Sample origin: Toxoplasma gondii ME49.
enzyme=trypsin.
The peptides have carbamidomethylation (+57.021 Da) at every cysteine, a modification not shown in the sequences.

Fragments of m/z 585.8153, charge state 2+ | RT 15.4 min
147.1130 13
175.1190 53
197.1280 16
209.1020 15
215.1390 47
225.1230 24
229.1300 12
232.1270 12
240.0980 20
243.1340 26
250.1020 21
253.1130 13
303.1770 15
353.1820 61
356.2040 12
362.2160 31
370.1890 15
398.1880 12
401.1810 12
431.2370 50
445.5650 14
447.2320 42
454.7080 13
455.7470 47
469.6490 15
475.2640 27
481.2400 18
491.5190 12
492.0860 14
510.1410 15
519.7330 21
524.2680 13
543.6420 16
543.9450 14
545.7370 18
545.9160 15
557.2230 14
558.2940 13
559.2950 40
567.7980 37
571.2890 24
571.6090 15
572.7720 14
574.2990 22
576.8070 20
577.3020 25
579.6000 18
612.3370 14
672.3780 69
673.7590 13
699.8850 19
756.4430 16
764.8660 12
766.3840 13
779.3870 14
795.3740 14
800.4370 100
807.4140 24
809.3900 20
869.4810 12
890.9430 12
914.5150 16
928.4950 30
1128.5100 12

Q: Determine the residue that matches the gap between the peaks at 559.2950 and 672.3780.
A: The observed gap, 113.0830, agrees with the residue mass of leucine or isoleucine (L/I), 113.0841.

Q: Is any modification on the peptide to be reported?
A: The answer is no.

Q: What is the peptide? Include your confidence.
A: EIQQLQQQR (near certain, 99%)

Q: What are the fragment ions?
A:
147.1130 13 none
175.1190 53 y1
197.1280 16 none
209.1020 15 none
215.1390 47 a2
225.1230 24 b2-H2O
229.1300 12 none
232.1270 12 none
240.0980 20 none
243.1340 26 b2
250.1020 21 none
253.1130 13 none
303.1770 15 y2
353.1820 61 b3-H2O
356.2040 12 none
362.2160 31 none
370.1890 15 none
398.1880 12 none
401.1810 12 none
431.2370 50 y3
445.5650 14 none
447.2320 42 none
454.7080 13 none
455.7470 47 none
469.6490 15 none
475.2640 27 none
481.2400 18 b4-H2O
491.5190 12 none
492.0860 14 none
510.1410 15 none
519.7330 21 none
524.2680 13 none
543.6420 16 none
543.9450 14 none
545.7370 18 none
545.9160 15 none
557.2230 14 none
558.2940 13 none
559.2950 40 y4
567.7980 37 none
571.2890 24 none
571.6090 15 none
572.7720 14 none
574.2990 22 none
576.8070 20 p-H2O++
577.3020 25 p-NH3++
579.6000 18 none
612.3370 14 b5
672.3780 69 y5
673.7590 13 none
699.8850 19 none
756.4430 16 none
764.8660 12 none
766.3840 13 none
779.3870 14 none
795.3740 14 none
800.4370 100 y6
807.4140 24 none
809.3900 20 none
869.4810 12 none
890.9430 12 none
914.5150 16 none
928.4950 30 y7
1128.5100 12 none

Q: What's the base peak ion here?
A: At m/z 800.4370 the ion is y6, which denotes the last 6 residues (QLQQQR), charge 1+.

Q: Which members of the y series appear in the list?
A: y1, y2, y3, y4, y5, y6 and y7.